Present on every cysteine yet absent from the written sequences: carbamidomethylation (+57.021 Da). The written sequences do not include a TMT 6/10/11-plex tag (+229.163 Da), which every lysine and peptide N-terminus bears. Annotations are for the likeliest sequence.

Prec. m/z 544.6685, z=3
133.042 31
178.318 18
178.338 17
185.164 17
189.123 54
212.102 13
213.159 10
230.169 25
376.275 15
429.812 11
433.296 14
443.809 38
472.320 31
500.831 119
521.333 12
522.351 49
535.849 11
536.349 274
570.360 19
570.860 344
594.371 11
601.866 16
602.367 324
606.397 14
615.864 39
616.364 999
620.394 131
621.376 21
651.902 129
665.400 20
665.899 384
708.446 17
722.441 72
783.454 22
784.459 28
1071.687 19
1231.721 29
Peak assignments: [(189.123, "y2+"), (443.809, "b4++"), (472.320, "b5++"), (500.831, "b6++"), (1071.687, "b7+"), (536.349, "b7++"), (1231.721, "b8+"), (616.364, "b8++"), (665.899, "b9++"), (722.441, "b10++"), (185.164, "int. VL-CO"), (213.159, "int. VL"), (133.042, "C(cam) immonium"), (230.169, "intact tag")]
Suggested sequence: IKSVGGACVLVA (prob. 0.99)
Modified residues: only the fixed ones
Chemical formula: C67[13C]8H132N16[15N]2O19S
Calculated mass: 1630.9846 Da
Bond coverage: 7 of 11
Source protein: Large ribosomal subunit protein uL15 (RPL27A, P46776)
Organism: Homo sapiens
Neutral mass: 1630.984 Da
Order taken from the database: I1-V4, V11-A12

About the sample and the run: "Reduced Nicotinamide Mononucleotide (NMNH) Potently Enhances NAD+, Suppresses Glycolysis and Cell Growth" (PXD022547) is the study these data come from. Sample: Homo sapiens. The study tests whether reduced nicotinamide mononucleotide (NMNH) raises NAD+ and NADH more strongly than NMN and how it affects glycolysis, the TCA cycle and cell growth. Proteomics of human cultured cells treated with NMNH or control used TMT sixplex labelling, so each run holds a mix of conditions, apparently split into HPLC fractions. The sample: material: cultured cells. Protein cleavage by trypsin. Run on Orbitrap Fusion Lumos, fragmented with HCD.